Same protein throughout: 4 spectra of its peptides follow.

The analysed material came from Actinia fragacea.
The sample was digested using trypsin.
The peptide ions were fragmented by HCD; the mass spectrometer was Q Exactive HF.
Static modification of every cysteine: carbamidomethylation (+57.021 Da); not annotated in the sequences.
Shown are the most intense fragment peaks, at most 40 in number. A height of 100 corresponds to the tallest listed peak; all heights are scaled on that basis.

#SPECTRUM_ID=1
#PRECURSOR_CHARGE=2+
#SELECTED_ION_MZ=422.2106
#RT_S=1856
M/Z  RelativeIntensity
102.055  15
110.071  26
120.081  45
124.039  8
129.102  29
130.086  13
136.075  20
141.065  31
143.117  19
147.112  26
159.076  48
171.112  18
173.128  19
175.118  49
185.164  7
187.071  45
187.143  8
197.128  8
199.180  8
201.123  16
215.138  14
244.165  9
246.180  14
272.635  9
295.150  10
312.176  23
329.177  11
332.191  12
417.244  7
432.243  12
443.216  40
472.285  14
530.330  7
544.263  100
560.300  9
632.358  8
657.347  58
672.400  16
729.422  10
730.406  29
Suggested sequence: GELTMHR
Estimated probability: 99%
Peak identities: 544.263 is y4; 657.347 is y5; 175.118 is y1; 159.076 is a2; 187.071 is b2; 443.216 is y3; 110.071 is H immonium; 312.176 is y2; 102.055 is E immonium; 215.138 is LT internal; 329.177 is y5++; 295.150 is y2-NH3; 272.635 is y4++; 187.143 is LT-CO internal; 197.128 is LT-H2O internal

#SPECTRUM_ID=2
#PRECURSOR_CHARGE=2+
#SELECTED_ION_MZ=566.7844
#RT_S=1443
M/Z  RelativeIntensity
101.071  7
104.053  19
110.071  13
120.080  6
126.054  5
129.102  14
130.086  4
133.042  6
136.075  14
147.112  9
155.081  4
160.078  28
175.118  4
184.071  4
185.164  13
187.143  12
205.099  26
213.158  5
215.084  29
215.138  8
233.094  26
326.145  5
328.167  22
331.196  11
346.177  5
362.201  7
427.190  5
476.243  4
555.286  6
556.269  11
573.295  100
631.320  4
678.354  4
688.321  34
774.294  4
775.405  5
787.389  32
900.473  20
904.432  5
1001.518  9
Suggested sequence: MTIVDPNNTK
Estimated probability: 99%
Peak identities: 573.295 is y5; 688.321 is y6; 787.389 is y7; 215.084 is b2-H2O; 205.099 is a2; 233.094 is b2; 328.167 is b3-H2O; 900.473 is y8; 104.053 is M immonium; 129.102 is y1-H2O; 185.164 is IV-CO internal; 187.143 is TI-CO internal; 556.269 is y5-NH3; 1001.518 is y9; 147.112 is y1; 215.138 is TI internal; 362.201 is y3; 555.286 is y5-H2O; 213.158 is IV internal; 346.177 is b3; 427.190 is PNNT internal; 326.145 is PNN internal; 476.243 is y4; 130.086 is y1-NH3

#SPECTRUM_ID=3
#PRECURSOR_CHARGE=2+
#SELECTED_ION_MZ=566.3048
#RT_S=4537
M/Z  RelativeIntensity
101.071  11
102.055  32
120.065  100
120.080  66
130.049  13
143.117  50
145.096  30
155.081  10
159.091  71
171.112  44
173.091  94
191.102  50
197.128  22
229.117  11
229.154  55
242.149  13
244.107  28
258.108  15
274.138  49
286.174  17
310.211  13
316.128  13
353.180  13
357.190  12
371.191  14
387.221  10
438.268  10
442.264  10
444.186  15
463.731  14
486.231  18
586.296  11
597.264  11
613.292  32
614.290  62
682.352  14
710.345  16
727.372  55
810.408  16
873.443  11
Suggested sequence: IGWEQLLTAT
Estimated probability: 99%
Peak identities: 120.065 is y1; 173.091 is y2-H2O; 159.091 is W immonium; 614.290 is b5; 727.372 is b6; 143.117 is a2; 191.102 is y2; 274.138 is y3-H2O; 171.112 is b2; 102.055 is y1-H2O; 244.107 is GW internal; 486.231 is b4; 286.174 is LTA internal; 710.345 is b6-NH3; 444.186 is WEQ internal; 258.108 is EQ internal; 371.191 is EQL internal; 353.180 is EQL-H2O internal; 316.128 is WE internal; 242.149 is QL internal; 357.190 is b3; 101.071 is Q immonium; 586.296 is a5; 597.264 is b5-NH3; 387.221 is y4-H2O

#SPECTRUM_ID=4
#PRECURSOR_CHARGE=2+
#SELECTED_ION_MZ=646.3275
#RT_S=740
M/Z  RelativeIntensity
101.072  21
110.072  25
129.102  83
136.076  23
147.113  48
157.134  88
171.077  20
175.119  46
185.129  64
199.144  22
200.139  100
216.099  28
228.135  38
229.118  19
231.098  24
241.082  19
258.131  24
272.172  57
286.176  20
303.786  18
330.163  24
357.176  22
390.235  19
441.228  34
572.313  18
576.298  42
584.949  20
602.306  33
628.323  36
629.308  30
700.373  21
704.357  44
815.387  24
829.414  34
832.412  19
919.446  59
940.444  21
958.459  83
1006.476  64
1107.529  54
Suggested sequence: ALTSSQQADTAAK
Estimated probability: 99%
Peak identities: 200.139 is y2-H2O; 157.134 is a2; 129.102 is y1-H2O; 1006.476 is y10; 185.129 is b2; 919.446 is y9; 1107.529 is y11; 147.113 is y1; 704.357 is y7; 576.298 is y6; 815.387 is y8-NH3; 101.072 is Q immonium; 286.176 is b3; 390.235 is y4; 832.412 is y8

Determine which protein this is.
Alpha-actinin-1-like (LOC116297027, A0A6P8HXB0, Actinia tenebrosa).

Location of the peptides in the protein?
ALTSSQQADTAAK (243-255), GELTMHR (482-488), IGWEQLLTAT (703-712), MTIVDPNNTK (784-793).

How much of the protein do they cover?
40 of its 880 residues (5%).